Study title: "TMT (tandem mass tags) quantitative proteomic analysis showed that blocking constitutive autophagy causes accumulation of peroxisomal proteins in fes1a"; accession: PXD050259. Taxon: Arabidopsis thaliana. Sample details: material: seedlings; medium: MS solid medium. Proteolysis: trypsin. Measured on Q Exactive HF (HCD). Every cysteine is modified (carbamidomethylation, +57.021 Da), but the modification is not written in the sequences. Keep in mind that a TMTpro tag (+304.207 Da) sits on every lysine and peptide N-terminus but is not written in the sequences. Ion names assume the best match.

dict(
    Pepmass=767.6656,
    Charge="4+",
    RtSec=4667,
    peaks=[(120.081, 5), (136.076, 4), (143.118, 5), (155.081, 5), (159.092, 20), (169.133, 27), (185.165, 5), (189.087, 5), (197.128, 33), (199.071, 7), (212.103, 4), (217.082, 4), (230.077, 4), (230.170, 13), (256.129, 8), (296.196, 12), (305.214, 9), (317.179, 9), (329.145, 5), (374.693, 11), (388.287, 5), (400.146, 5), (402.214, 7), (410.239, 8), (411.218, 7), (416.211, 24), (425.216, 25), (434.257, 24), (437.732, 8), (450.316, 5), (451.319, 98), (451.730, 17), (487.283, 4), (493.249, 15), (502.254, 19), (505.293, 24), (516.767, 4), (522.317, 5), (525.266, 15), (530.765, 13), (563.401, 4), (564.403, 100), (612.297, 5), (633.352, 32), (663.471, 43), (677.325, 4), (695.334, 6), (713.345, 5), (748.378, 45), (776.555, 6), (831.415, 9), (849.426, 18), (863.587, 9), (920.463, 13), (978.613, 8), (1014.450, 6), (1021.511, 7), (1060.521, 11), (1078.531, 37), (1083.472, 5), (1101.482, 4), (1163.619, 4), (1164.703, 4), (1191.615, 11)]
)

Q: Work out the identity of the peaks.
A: 451.319 y1 | 564.403 y2 | 663.471 y3 | 776.555 y4 | 863.587 y5 | 978.613 y6 | 1164.703 y7 | 434.257 b1 | 505.293 b2 | 633.352 b3 | 748.378 b4 | 849.426 b5 | 920.463 b6 | 1021.511 b7 | 1078.531 b8 | 1191.615 b9 | 487.283 b2-H2O | 831.415 b5-H2O | 1060.521 b8-H2O | 1163.619 a9 | 169.133 internal PV-CO | 189.087 internal ST | 197.128 internal PV | 199.071 internal DT-H2O | 217.082 internal DT | 230.077 internal ND | 296.196 internal PVV | 329.145 internal VND | 410.239 internal PVVN | 525.266 internal PVVND | 612.297 internal PVVNDS | 159.092 Imm-W | 305.214 intact tag

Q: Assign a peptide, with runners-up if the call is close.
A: EAQDTATGIPVVNDSTWDSLVLK [0.99]

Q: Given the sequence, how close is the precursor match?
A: Compared with the calculated m/z (767.6665), the error amounts to -1.2 ppm.

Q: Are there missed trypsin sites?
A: No site was missed.

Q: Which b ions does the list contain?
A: b1, b2, b3, b4, b5, b6, b7, b8 and b9.